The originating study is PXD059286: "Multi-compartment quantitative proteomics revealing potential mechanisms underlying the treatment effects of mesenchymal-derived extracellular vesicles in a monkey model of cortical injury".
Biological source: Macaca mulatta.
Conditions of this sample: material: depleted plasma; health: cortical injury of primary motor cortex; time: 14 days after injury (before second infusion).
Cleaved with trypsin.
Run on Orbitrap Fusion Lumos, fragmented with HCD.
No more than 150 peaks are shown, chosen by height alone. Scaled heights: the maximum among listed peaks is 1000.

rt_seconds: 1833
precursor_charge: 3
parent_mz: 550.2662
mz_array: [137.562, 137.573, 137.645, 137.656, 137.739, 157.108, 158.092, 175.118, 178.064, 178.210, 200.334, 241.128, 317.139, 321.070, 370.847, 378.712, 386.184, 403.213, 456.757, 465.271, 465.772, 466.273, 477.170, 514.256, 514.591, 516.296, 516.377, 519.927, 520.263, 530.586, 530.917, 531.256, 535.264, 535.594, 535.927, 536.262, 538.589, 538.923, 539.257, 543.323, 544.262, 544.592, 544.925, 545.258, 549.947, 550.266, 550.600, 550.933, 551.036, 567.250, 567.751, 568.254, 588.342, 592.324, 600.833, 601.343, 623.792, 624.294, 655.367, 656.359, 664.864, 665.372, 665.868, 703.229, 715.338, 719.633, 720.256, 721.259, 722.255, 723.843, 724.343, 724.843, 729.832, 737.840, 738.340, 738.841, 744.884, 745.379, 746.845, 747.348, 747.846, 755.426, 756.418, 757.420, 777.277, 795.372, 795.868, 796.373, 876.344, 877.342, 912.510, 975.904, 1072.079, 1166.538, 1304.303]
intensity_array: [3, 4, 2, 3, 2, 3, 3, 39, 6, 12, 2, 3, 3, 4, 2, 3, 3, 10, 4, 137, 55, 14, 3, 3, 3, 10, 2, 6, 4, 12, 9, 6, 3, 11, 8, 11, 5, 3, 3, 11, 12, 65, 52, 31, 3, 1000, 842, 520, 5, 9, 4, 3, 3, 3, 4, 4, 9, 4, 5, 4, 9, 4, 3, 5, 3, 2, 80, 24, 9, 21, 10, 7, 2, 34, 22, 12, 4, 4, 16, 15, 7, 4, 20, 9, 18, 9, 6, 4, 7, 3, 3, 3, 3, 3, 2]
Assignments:
y1: 175.118
y3: 403.213
y4: 516.296
y8²⁺: 465.271
y12²⁺: 746.845
b2: 317.139
b3: 477.170
b5: 720.256
b6: 777.277
b7: 876.344
b9²⁺: 567.250
b10²⁺: 623.792
b12²⁺: 737.840
y1-H2O: 157.108
y1-NH3: 158.092
y3-NH3: 386.184
y5-NH3: 655.367
y6-NH3: 756.418
y6-NH3²⁺: 378.712
y8-NH3: 912.510
y8-NH3²⁺: 456.757
b5-NH3: 703.229
parent-H2O³⁺: 544.262
parent-NH3³⁺: 544.592
parent³⁺: 550.266
int. C[Carbamidomethyl]C[Carbamidomethyl]: 321.070
y8²⁺ isotope: 465.772
y8²⁺ 2nd isotope: 466.273
parent-NH3³⁺ isotope: 544.925
parent-NH3³⁺ 2nd isotope: 545.258
parent³⁺ isotope: 550.600
parent³⁺ 2nd isotope: 550.933
b9²⁺ isotope: 567.751
b9²⁺ 2nd isotope: 568.254
b10²⁺ isotope: 624.294
b5 isotope: 721.259
b5 2nd isotope: 722.255
b12²⁺ isotope: 738.340
b12²⁺ 2nd isotope: 738.841
y12²⁺ isotope: 747.348
y12²⁺ 2nd isotope: 747.846
y6-NH3 isotope: 757.420
b7 isotope: 877.342
Likeliest peptide: RC[Carbamidomethyl]C[Carbamidomethyl]QDGVTRLPMR
Match probability: 99%
Other contenders: none
Formula: C64H113N25O20S3 | Calculated monoisotopic mass: 1647.7756 Da | Precursor mass error: +0.7 ppm | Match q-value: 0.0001 | Precursor neutral mass: 1647.777 Da